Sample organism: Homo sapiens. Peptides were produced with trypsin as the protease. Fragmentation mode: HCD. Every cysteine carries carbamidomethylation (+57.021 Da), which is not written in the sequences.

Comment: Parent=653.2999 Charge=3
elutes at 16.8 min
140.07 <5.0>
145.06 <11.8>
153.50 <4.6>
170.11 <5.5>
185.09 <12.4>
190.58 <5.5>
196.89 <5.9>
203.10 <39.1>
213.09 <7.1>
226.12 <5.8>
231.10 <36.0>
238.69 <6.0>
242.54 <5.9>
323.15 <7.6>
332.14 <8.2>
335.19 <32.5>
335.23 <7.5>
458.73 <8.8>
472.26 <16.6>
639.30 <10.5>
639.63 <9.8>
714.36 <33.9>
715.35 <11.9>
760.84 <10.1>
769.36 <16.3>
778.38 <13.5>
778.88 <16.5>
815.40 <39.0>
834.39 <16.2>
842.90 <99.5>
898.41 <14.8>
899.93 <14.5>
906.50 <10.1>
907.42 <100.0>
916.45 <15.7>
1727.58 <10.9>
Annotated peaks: 335.19 [y3], 472.26 [y4], 714.36 [y6], 815.40 [y7], 916.45 [y8], 458.73 [y8^2], 778.38 [y13^2], 842.90 [y14^2], 907.42 [y15^2], 145.06 [b1], 769.36 [y13-H2O^2], 834.39 [y14-NH3^2], 898.41 [y15-H2O^2], 185.09 [int(TT-H2O)], 203.10 [int(TT)], 213.09 [int(ET-H2O)], 226.12 [int(PQ)], 231.10 [int(ET)], 332.14 [int(ETT)], 778.88 [y13^2 13C]
Putative peptide: [+43.0058]-TEEERPQETTNQHSTK 99%
Modifications: carbamylation on the N-terminus
Chemical formula: C77H124N26O34
Calculated monoisotopic mass: 1956.8773 Da
Share of listed intensity explained: 81%
Backbone bonds with an ion: 8 of 15
From protein: Pre-mRNA cleavage complex 2 protein Pcf11 (PCF11, O94913)
Location: 561-576
Organism: Homo sapiens
Observed mass: 1956.878 Da